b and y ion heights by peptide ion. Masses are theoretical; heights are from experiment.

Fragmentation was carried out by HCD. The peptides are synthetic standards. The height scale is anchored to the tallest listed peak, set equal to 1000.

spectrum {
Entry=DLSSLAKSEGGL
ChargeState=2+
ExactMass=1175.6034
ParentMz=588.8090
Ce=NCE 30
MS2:
132.102  490 y1
189.123  180 y2
229.118  990 b2
246.145  120 y3
316.150  230 b3
387.721  50 y8^2
403.182  90 b4
431.237  20 y9^2
462.219  90 y5
474.753  40 y10^2
587.304  80 b6
590.314  410 y6
661.352  1000 y7
774.436  370 y8
802.430  40 b8
861.468  370 y9
931.473  90 b9
948.500  750 y10
988.495  60 b10
1045.516  70 b11
}

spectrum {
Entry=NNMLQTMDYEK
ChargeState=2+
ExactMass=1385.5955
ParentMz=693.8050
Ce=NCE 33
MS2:
147.113  150 y1
229.093  1000 b2
276.155  90 y2
360.134  440 b3
439.219  170 y3
473.218  40 b4
554.246  180 y4
685.286  170 y5
786.334  390 y6
914.392  260 y7
1027.476  400 y8
1158.517  170 y9
}

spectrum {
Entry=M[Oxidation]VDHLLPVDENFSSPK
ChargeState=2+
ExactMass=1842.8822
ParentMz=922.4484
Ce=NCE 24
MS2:
147.113  20 y1
244.166  270 y2
247.111  30 b2
331.198  90 y3
362.138  50 b3
418.230  60 y4
499.197  190 b4
565.298  30 y5
612.281  440 b5
640.303  20 b11^2
679.341  40 y6
713.837  10 b12^2
725.365  870 b6
741.883  140 y13^2
799.396  100 y14^2
808.384  150 y7
848.931  10 y15^2
921.486  40 b8
1022.479  20 y9
1036.513  100 b9
1119.532  1000 y10
1165.556  30 b10
1232.616  390 y11
1279.599  20 b11
1345.700  120 y12
1426.667  20 b12
1482.759  30 y13
1597.786  20 y14
1600.731  50 b14
}

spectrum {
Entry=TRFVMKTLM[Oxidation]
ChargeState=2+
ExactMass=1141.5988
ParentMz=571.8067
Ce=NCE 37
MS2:
166.053  1000 y1
258.156  130 b2
279.137  320 y2
380.185  50 y3
382.218  30 b6^2
405.224  80 b3
432.742  400 b7^2
489.284  140 b8^2
504.293  250 b4
508.280  60 y4
635.333  550 b5
639.320  50 y5
738.389  20 y6
763.428  850 b6
864.476  170 b7
885.457  30 y7
977.560  110 b8
}

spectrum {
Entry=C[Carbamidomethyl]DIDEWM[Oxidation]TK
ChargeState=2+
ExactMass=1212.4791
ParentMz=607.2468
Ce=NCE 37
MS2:
147.113  100 y1
248.160  240 y2
276.065  1000 b2
389.149  130 b3
395.196  270 y3
504.176  40 b4
581.275  210 y4
633.218  20 b5
710.318  140 y5
825.345  260 y6
938.429  90 y7
1053.456  30 y8
}

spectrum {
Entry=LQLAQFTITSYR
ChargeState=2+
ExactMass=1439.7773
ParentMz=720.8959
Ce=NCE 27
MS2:
175.119  30 y1
242.150  1000 b2
338.182  20 y2
355.234  360 b3
425.214  90 y3
426.271  130 b4
508.264  30 y8^2
526.262  190 y4
554.330  50 b5
600.325  30 y10^2
639.346  130 y5
664.354  50 y11^2
701.398  40 b6
740.394  330 y6
887.462  540 y7
1015.521  570 y8
1086.558  720 y9
1199.642  930 y10
}

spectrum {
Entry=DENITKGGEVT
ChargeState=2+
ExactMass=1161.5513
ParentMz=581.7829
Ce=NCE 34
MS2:
120.066  920 y1
219.134  240 y2
245.077  1000 b2
359.120  960 b3
462.219  20 y5
472.204  180 b4
472.720  20 b9^2
573.251  120 b5
590.314  230 y6
691.362  780 y7
701.346  30 b6
758.368  30 b7
804.446  150 y8
815.389  50 b8
918.489  160 y9
944.432  390 b9
1043.500  30 b10
}

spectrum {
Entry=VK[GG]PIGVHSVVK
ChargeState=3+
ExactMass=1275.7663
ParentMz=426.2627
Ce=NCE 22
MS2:
147.113  90 y1
246.181  10 y2
285.174  120 y5^2
342.214  160 b2
345.250  10 y3
363.219  30 y7^2
419.761  20 y8^2
423.253  80 b7^2
432.282  100 y4
466.769  40 b8^2
468.287  1000 y9^2
516.303  110 b9^2
552.350  30 b4
565.838  170 b10^2
569.341  100 y5
589.356  140 y10^2
609.372  60 b5
668.409  10 y6
708.440  60 b6
725.430  130 y7
838.515  20 y8
935.567  10 y9
}

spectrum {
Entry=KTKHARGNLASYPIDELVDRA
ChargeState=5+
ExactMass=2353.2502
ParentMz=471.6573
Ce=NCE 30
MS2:
230.629  40 y4^2
246.156  160 y2
287.171  40 y5^2
336.202  20 b9^3
359.881  50 b10^3
361.183  390 y3
388.891  140 b11^3
443.246  110 b12^3
447.257  30 b8^2
460.251  930 y4
475.597  80 b13^3
503.799  100 b9^2
514.275  70 y9^2
539.317  160 b10^2
551.634  50 b15^3
566.341  10 b5
573.336  380 y5
582.833  1000 b11^2
594.648  20 b16^3
664.365  950 b12^2
665.365  210 b18^3
702.378  160 y6
712.891  50 b13^2
769.434  50 b14^2
817.405  390 y7
826.947  140 b15^2
891.468  50 b16^2
930.489  20 y8
}

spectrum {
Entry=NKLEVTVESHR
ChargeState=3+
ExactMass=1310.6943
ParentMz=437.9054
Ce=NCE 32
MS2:
156.593  30 y2^2
175.119  310 y1
200.109  70 y3^2
264.630  30 y4^2
312.178  90 y2
314.164  70 y5^2
343.198  40 b6^2
356.229  80 b3
364.688  40 y6^2
399.210  560 y3
414.222  20 y7^2
485.272  210 b4
528.253  1000 y4
535.285  30 y9^2
584.340  190 b5
599.333  30 y10^2
627.321  420 y5
685.388  130 b6
728.369  260 y6
784.456  10 b7
827.437  80 y7
956.480  40 y8
}

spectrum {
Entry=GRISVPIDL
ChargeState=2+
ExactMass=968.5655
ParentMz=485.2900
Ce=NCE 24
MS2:
132.102  230 y1
247.129  730 y2
305.687  460 b6^2
362.229  40 b7^2
414.246  30 b4
419.743  120 b8^2
457.266  380 y4
513.314  970 b5
610.367  10 b6
723.451  1000 b7
838.478  520 b8
}

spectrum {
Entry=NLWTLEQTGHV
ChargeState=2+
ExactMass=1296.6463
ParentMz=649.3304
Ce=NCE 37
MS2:
118.086  30 y1
228.134  550 b2
255.145  1000 y2
312.167  570 y3
413.214  620 y4
414.214  410 b3
515.261  50 b4
541.273  190 y5
670.315  370 y6
783.400  390 y7
884.447  580 y8
885.446  190 b7
1070.526  230 y9
}

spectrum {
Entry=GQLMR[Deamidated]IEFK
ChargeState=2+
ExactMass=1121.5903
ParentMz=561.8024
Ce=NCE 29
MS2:
147.113  220 y1
186.087  1000 b2
294.181  220 y2
299.171  290 b3
423.224  150 y3
469.262  40 y7^2
536.308  270 y4
693.393  180 y5
824.433  450 y6
937.518  570 y7
}

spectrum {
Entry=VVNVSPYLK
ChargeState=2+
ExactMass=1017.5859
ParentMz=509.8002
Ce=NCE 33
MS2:
147.113  170 y1
199.144  320 b2
260.197  140 y2
313.187  180 b3
412.255  10 b4
423.260  60 y3
520.313  660 y4
607.345  470 y5
706.413  230 y6
820.456  1000 y7
872.488  40 b8
919.525  130 y8
}